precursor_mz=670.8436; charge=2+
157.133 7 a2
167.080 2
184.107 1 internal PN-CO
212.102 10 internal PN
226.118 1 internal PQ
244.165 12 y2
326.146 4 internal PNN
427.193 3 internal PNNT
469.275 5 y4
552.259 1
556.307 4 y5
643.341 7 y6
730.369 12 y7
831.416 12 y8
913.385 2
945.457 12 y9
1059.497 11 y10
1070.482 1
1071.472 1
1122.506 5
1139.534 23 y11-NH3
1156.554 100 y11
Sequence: ALPNNTSSSPQPK (99%)
Mods: none
Molecular formula: C56H93N17O21
Error: -0.4 ppm
Matched intensity: 95%
Bonds covered: 9 of 12
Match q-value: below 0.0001
Protein match: Cellular tumor antigen p53 (TP53, P04637)
Residues: 307-319
Species: Homo sapiens

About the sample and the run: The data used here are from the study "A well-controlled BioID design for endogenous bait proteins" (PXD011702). The sample is from Homo sapiens. HCT116 cells, doxorubicin 1 µM and biotin 50 µM for 24 h, RIPA lysis, streptavidin bead enrichment of biotinylated proteins, on-bead trypsin digestion, label-free LC-MS/MS on Q Exactive (HCD). The proteins underwent trypsin digestion. The instrument used was Q Exactive. Where isotope peaks gave a fragment's charge, it was converted to its singly charged m/z.